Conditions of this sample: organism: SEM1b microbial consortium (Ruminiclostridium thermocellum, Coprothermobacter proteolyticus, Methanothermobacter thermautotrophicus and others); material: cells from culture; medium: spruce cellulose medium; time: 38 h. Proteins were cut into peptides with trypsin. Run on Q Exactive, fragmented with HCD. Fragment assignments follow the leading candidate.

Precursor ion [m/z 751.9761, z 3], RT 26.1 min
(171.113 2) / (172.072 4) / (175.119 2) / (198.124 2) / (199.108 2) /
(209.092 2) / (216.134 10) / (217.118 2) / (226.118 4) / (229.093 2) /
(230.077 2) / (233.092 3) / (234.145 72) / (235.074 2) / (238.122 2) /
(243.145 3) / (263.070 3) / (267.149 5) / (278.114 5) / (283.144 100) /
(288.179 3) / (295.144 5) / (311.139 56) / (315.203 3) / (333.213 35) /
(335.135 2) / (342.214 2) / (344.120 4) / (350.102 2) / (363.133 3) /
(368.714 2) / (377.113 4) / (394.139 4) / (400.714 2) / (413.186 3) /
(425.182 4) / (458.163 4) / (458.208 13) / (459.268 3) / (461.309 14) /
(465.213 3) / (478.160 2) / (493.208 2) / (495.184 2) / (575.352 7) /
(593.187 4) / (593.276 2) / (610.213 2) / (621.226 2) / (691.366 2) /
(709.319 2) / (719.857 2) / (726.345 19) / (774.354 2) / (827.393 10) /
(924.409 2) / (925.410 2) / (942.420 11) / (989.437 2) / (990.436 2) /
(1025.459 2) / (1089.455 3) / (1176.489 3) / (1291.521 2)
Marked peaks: 234.145 y2, 333.213 y3, 461.309 y4, 575.352 y5, 288.179 y5++, 726.345 y6, 827.393 y7, 942.420 y8, 1089.455 y9, 1176.489 y10, 1291.521 y11, 311.139 b2, 458.208 b3, 216.134 y2-H2O, 217.118 y2-NH3, 315.203 y3-H2O, 709.319 y6-NH3, 924.409 y8-H2O, 1025.459 y9-CH4SO, 283.144 a2, 172.072 int NG, 229.093 int NGG, 230.077 int ND, 235.074 int SM(ox), 243.145 int NK, 263.070 int M(ox)D, 267.149 int FF-CO, 278.114 int YN, 295.144 int FF, 335.135 int YNG, 342.214 int NKV, 344.120 int GGND, 350.102 int DSM(ox), 394.139 int C(triox)NK, 425.182 int FYN, 493.208 int C(triox)NKV, 495.184 int TC(triox)NK, 925.410 y8-H2O isotope
Top hit: YFFYNGGNDSM(ox)DTC(triox)NKVSK
How sure: fairly high
Modifications: oxidation on M11 and trioxidation on C14 | Formula: C95H136N24O36S2 | Error: +3.3 ppm | Matched intensity: 87% | Cleavages seen: 12 of 18 | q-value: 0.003 | Precursor neutral mass: 2252.906 Da | Stretches of unproven order: Y1-F2, Y4-N8, S18-K19